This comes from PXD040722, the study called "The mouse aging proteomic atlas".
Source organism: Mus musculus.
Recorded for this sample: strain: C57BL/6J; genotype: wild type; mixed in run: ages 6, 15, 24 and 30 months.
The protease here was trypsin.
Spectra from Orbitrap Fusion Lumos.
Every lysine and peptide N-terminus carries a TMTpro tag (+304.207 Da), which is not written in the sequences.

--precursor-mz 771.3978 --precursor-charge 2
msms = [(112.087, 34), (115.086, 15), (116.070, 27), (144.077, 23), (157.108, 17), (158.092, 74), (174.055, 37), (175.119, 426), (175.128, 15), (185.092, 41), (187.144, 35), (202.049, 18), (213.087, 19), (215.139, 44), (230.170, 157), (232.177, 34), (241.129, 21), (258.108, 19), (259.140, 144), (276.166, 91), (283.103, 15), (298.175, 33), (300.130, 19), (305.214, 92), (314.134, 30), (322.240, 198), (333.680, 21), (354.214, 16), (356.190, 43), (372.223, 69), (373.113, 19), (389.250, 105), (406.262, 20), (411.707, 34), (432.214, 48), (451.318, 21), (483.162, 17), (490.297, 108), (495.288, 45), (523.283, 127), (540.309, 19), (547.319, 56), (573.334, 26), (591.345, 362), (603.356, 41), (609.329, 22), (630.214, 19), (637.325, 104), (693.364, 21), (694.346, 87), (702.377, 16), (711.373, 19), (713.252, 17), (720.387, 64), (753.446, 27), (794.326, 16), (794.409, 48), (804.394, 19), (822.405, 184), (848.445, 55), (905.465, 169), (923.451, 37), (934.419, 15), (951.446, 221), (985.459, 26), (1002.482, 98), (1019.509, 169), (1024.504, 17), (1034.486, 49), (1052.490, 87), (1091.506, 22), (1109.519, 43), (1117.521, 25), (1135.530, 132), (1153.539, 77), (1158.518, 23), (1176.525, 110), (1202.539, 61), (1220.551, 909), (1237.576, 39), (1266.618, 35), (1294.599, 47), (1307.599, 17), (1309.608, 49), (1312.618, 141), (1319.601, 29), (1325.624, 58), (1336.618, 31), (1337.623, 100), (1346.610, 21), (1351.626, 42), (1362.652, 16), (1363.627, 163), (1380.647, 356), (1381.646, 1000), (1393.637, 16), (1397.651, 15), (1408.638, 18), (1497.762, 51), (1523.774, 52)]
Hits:
1. W[Dioxidation]NGQETTLTR, 90%
Mods: dioxidation on W1; Precursor error: +0.3 ppm; Intensity explained: 42%; Backbone bonds with an ion: 9 of 9; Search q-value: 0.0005; From protein: Fatty acid-binding protein, heart (Fabp3, P11404); Position in protein: 98-107
Matched peaks: 175.119 y1 | 276.166 y2 | 389.250 y3 | 490.297 y4 | 591.345 y5 | 720.387 y6 | 848.445 y7 | 905.465 y8 | 1019.509 y9 | 523.283 b1 | 637.325 b2 | 694.346 b3 | 822.405 b4 | 951.446 b5 | 1052.490 b6 | 1153.539 b7 | 1266.618 b8 | 157.108 y1-18 | 158.092 y1-17 | 259.140 y2-17 | 372.223 y3-17 | 573.334 y5-18 | 702.377 y6-18 | 1002.482 y9-17 | 804.394 b4-18 | 934.419 b5-17 | 1034.486 b6-18 | 1135.530 b7-18 | 495.288 a1 | 609.329 a2 | 794.409 a4 | 923.451 a5 | 1024.504 a6 | 300.130 internal-NGQ | 112.087 immonium R-17 | 305.214 intact tag